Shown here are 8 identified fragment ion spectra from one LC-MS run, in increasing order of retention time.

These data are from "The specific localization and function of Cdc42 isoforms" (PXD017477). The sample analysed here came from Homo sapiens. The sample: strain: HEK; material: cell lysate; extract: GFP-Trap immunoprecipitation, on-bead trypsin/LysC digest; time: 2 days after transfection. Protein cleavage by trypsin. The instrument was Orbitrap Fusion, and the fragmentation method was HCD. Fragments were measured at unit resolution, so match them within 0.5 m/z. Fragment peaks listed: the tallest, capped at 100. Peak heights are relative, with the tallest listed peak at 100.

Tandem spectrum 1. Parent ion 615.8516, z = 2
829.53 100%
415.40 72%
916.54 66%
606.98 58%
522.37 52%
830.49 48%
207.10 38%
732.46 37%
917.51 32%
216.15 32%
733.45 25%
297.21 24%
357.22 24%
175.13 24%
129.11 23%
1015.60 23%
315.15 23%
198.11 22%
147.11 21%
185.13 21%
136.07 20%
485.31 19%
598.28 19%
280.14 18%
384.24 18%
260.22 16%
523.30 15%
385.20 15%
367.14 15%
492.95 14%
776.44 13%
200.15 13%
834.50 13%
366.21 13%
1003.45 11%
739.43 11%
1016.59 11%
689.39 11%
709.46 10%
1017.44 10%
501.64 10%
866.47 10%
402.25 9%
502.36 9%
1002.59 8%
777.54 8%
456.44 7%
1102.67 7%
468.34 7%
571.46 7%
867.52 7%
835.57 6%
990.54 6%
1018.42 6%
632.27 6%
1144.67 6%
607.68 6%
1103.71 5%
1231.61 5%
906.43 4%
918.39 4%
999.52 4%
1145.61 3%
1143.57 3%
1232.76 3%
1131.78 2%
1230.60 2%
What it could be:
  QSVSPPIPHLR (confidence 0.99)
Matched peaks: 175.13 is y1 | 522.37 is y4 | 732.46 is y6 | 829.53 is y7 | 415.40 is y7^2+ | 916.54 is y8 | 1015.60 is y9 | 1102.67 is y10 | 216.15 is b2 | 315.15 is b3 | 402.25 is b4 | 709.46 is b7 | 198.11 is b2-18 | 297.21 is b3-18 | 384.24 is b4-18 | 606.98 is precursor-18^2+ | 523.30 is y4 M+1 | 830.49 is y7 M+1 | 917.51 is y8 M+1 | 1016.59 is y9 M+1 | 1103.71 is y10 M+1

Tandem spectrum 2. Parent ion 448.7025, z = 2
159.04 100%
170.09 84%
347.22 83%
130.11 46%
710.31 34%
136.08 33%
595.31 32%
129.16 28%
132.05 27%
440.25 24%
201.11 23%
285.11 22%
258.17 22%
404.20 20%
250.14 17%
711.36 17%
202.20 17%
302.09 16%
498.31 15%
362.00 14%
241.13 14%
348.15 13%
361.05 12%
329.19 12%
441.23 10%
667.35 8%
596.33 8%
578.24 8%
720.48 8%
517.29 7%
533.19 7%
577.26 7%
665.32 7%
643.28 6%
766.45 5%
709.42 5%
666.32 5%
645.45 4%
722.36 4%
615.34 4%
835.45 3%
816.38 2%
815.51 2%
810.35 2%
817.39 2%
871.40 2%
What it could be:
  WDFTPCK (confidence 0.90)
Matched peaks: 250.14 is y2 | 347.22 is y3 | 595.31 is y5 | 710.31 is y6 | 302.09 is b2 | 129.16 is y1-18 | 130.11 is y1-17 | 329.19 is y3-18 | 577.26 is y5-18 | 578.24 is y5-17 | 285.11 is b2-17 | 533.19 is b4-17 | 722.36 is a6 | 596.33 is y5 M+1 | 711.36 is y6 M+1

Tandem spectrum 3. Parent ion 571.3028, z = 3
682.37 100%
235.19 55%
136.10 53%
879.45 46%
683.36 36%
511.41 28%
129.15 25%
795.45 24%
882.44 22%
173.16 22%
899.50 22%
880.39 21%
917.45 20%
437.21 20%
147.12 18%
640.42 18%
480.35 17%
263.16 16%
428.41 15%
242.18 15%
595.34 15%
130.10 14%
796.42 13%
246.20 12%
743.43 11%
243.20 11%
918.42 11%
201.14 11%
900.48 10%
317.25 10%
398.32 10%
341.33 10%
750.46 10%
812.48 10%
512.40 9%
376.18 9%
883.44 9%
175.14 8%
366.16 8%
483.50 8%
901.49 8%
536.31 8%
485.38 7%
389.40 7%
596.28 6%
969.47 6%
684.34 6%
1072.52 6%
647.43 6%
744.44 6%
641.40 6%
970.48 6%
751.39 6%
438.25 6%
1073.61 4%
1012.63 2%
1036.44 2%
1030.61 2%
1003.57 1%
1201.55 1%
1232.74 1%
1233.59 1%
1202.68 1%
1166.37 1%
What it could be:
  KVIGIECSSISDYAVK (confidence 0.90)
Matched peaks: 147.12 is y1 | 246.20 is y2 | 317.25 is y3 | 480.35 is y4 | 595.34 is y5 | 682.37 is y6 | 795.45 is y7 | 882.44 is y8 | 969.47 is y9 | 485.38 is y9^2+ | 1072.52 is y10 | 1201.55 is y11 | 341.33 is b3 | 398.32 is b4 | 511.41 is b5 | 640.42 is b6 | 743.43 is b7 | 917.45 is b9 | 1030.61 is b10 | 1232.74 is b12 | 129.15 is y1-18 | 812.48 is b8-18 | 899.50 is b9-18 | 1012.63 is b10-18 | 136.10 is imm. Y | 512.40 is b5 M+1 | 596.28 is y5 M+1 | 641.40 is b6 M+1 | 683.36 is y6 M+1 | 744.44 is b7 M+1 | 796.42 is y7 M+1 | 883.44 is y8 M+1 | 900.48 is b9-18 M+1 | 918.42 is b9 M+1 | 1073.61 is y10 M+1 | 1202.68 is y11 M+1 | 1233.59 is b12 M+1

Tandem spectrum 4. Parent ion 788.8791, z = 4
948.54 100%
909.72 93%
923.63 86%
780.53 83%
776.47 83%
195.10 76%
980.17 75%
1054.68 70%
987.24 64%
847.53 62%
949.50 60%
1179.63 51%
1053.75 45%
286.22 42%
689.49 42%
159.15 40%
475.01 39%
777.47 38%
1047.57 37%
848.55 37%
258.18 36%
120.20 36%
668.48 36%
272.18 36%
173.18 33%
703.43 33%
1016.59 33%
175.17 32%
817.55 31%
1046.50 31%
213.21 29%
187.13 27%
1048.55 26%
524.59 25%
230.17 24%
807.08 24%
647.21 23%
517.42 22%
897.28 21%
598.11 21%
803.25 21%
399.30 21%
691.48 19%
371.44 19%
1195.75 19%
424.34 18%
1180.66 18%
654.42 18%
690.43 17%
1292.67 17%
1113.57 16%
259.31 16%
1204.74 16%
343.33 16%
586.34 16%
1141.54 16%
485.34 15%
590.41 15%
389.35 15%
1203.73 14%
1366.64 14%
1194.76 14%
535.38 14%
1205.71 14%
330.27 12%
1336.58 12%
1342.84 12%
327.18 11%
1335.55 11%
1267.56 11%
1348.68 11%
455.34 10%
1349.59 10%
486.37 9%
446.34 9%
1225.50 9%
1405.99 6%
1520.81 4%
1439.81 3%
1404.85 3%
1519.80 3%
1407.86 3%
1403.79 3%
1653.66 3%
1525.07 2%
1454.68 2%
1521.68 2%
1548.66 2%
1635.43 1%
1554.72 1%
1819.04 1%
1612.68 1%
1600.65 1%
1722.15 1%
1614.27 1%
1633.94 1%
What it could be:
  GHGDSVDQLCWHPSNPDLFVTASGDKTIR (confidence 0.90)
Matched peaks: 175.17 is y1 | 389.35 is y3 | 517.42 is y4 | 689.49 is y6 | 776.47 is y7 | 847.53 is y8 | 424.34 is y8^2+ | 948.54 is y9 | 475.01 is y9^2+ | 1047.57 is y10 | 524.59 is y10^2+ | 1194.76 is y11 | 598.11 is y11^2+ | 654.42 is y12^2+ | 1633.94 is y15 | 909.72 is y17^2+ | 987.24 is y27^3+ | 195.10 is b2 | 455.34 is b9^2+ | 1335.55 is b12 | 668.48 is b12^2+ | 923.63 is b17^2+ | 980.17 is b18^2+ | 1053.75 is b19^2+ | 1404.85 is y13-18 | 1113.57 is y20-18^2+ | 817.55 is b15^2+ or y15^2+ | 120.20 is imm. F | 159.15 is imm. W | 690.43 is y6 M+1 | 777.47 is y7 M+1 | 848.55 is y8 M+1 | 949.50 is y9 M+1 | 1048.55 is y10 M+1

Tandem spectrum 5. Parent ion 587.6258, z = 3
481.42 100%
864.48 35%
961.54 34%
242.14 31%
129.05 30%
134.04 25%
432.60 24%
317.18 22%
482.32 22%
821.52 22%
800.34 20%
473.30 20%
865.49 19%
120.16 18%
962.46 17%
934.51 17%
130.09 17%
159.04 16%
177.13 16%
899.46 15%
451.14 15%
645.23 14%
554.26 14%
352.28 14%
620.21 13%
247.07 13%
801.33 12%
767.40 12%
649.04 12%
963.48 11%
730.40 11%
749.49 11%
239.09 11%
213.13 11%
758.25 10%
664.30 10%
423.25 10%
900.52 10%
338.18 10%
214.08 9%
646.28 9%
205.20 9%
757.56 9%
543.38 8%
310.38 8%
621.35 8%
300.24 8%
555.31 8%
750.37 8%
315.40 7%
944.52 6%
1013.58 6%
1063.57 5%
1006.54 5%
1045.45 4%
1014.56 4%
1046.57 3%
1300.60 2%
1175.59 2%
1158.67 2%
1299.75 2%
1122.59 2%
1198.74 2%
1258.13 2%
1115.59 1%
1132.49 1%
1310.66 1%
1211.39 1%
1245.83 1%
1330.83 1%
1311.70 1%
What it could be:
  SKDAAFQNVLTHVCLD (confidence 0.90)
Matched peaks: 134.04 is y1 | 247.07 is y2 | 800.34 is y7 | 899.46 is y8 | 1013.58 is y9 | 645.23 is y11^2+ | 473.30 is b5 | 620.21 is b6 | 961.54 is b9 | 481.42 is b9^2+ | 1175.59 is b11 | 758.25 is b14^2+ | 543.38 is b15^3+ | 730.40 is b7-18 | 944.52 is b9-17 | 120.16 is imm. F | 801.33 is y7 M+1 | 900.52 is y8 M+1 | 962.46 is b9 M+1 | 1014.56 is y9 M+1

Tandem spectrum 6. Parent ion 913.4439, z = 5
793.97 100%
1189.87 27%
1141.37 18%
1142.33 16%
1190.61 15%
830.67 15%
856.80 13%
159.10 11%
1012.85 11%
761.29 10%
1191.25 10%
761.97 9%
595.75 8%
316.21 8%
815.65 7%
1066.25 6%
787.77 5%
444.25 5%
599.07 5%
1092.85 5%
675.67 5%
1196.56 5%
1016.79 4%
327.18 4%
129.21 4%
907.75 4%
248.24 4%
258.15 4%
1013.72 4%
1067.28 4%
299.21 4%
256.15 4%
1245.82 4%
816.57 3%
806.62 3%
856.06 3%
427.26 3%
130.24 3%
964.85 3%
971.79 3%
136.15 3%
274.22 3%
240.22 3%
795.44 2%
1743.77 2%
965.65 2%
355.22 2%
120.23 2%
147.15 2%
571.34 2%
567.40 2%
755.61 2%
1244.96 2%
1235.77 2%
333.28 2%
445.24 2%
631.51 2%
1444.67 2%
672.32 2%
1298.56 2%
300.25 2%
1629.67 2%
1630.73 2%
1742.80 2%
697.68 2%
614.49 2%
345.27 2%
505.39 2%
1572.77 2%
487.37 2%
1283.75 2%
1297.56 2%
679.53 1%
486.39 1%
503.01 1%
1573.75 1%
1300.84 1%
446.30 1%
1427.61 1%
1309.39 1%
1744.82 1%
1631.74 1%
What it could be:
  DGTAYYFHLQTFQGIWEQPPGCPLNTSHLTREEIQSAVTK (confidence 0.90)
Matched peaks: 147.15 is y1 | 248.24 is y2 | 907.75 is y16^2+ | 1012.85 is y18^2+ | 1092.85 is y20^2+ | 1141.37 is y21^2+ | 761.29 is y21^3+ | 1189.87 is y22^2+ | 274.22 is b3 | 1196.56 is b10 | 599.07 is b10^2+ | 815.65 is b14^2+ | 1190.61 is b20^2+ | 129.21 is y1-18 | 256.15 is b3-18 | 327.18 is b4-18 | 120.23 is imm. F | 136.15 is imm. Y | 159.10 is imm. W

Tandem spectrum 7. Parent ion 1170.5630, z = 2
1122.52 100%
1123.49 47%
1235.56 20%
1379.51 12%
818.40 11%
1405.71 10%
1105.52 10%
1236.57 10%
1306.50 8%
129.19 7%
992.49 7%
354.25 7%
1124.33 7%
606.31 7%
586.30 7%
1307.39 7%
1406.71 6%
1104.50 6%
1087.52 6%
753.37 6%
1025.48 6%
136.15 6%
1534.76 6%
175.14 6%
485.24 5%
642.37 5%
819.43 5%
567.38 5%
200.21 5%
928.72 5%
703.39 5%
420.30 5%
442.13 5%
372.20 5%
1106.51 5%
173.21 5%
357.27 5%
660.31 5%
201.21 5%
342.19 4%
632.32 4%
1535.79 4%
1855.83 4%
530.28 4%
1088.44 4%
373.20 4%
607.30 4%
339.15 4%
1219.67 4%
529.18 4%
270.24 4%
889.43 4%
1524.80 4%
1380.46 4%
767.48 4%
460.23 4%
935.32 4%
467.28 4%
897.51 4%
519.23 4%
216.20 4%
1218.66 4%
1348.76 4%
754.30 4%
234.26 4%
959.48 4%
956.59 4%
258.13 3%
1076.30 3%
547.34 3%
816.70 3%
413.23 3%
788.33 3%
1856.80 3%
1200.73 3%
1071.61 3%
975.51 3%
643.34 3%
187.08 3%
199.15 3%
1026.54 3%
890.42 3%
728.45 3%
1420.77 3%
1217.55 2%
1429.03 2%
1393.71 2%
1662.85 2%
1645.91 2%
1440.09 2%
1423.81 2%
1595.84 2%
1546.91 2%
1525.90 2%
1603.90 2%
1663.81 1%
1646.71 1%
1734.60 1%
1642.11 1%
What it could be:
  SSLSCSLQEGLIPGSQFWDASK (confidence 0.90)
Matched peaks: 234.26 is y2 | 420.30 is y4 | 606.31 is y5 | 753.37 is y6 | 1025.48 is y9 | 1122.52 is y10 | 1235.56 is y11 | 1348.76 is y12 | 1405.71 is y13 | 703.39 is y13^2+ | 1534.76 is y14 | 1662.85 is y15 | 175.14 is b2 | 935.32 is b9 | 992.49 is b10 | 1105.52 is b11 | 1218.66 is b12 | 129.19 is y1-18 | 216.20 is y2-18 | 1104.50 is y10-18 | 1217.55 is y11-18 | 270.24 is b3-18 | 357.27 is b4-18 | 460.23 is b5-18 | 547.34 is b6-18 | 660.31 is b7-18 | 788.33 is b8-18 | 975.51 is b10-17 | 1087.52 is b11-18 | 754.30 is y6 M+1 | 1026.54 is y9 M+1 | 1106.51 is b11 M+1 | 1123.49 is y10 M+1 | 1236.57 is y11 M+1 | 1406.71 is y13 M+1 | 1535.79 is y14 M+1 | 1663.81 is y15 M+1

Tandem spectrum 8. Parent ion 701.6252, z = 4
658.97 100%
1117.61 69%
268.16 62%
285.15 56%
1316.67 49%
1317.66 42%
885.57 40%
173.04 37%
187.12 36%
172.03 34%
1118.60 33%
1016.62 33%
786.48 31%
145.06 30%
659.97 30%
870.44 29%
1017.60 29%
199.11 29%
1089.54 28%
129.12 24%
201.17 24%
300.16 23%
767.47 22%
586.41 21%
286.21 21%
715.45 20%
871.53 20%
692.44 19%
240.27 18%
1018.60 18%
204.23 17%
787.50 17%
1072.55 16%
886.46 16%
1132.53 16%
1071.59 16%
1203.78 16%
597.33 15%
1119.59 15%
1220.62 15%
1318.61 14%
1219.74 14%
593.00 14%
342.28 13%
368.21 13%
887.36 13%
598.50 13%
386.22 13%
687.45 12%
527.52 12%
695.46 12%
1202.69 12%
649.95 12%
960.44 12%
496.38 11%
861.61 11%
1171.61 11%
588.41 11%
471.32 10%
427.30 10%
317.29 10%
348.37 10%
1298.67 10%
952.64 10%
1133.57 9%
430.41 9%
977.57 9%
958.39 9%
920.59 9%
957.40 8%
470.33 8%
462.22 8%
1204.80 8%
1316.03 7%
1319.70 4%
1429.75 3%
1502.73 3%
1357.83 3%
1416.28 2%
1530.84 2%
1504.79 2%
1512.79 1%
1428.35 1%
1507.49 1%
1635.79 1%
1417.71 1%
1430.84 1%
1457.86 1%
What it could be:
  ATILDLSCNKLTTLPSDFCGLTHLVK (confidence 0.90)
Matched peaks: 496.38 is y4 | 597.33 is y5 | 767.47 is y7 | 870.44 is y8 | 1017.60 is y9 | 1132.53 is y10 | 1219.74 is y11 | 1316.67 is y12 | 658.97 is y12^2+ | 1429.75 is y13 | 715.45 is y13^2+ | 1530.84 is y14 | 1089.54 is y20^2+ | 1316.03 is y24^2+ | 173.04 is b2 | 129.12 is y1-18 | 342.28 is y3-17 | 692.44 is y6-18 | 1298.67 is y12-18 | 268.16 is b3-18 | 145.06 is a2 | 871.53 is y8 M+1 | 1018.60 is y9 M+1 | 1133.57 is y10 M+1 | 1317.66 is y12 M+1 | 1430.84 is y13 M+1